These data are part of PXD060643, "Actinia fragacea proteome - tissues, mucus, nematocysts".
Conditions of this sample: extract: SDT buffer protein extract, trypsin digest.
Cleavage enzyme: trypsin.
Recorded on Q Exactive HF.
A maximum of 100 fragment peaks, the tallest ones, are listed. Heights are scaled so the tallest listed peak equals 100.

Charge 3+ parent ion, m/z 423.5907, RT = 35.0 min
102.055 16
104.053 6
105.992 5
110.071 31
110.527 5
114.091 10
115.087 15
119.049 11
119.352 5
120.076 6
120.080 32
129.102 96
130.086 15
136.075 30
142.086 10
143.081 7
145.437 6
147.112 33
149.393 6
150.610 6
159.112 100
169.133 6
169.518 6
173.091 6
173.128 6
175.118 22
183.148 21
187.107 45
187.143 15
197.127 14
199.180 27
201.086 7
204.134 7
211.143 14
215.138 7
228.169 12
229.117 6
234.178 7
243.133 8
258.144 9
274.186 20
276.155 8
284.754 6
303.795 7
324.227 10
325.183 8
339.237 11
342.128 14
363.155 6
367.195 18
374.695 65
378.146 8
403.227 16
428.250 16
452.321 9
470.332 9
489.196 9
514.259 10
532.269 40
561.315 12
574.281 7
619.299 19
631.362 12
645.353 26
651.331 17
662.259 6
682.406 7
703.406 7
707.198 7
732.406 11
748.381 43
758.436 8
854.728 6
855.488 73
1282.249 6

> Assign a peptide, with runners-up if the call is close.
SVVKPLLEEVR - almost certain

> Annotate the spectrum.
102.055  imm(E)
159.112  a2
175.118  y1
187.107  b2
274.186  y2
324.227  internal-PLL
339.237  internal-KPL
403.227  y3
428.250  y7^2+
452.321  internal-KPLL
514.259  y4-H2O
532.269  y4
645.353  y5
758.436  y6
855.488  y7

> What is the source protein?
Counting factor 60-like (LOC116299823, A0A6P8I8L1, Actinia tenebrosa), residues 231 to 241.

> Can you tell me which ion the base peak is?
It is a2 at m/z 159.112: the first 2 residues (SV), charge 1+, minus CO.

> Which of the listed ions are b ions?
b2.

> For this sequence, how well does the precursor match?
By calculation the m/z is 423.5906, which means an error of +0.2 ppm.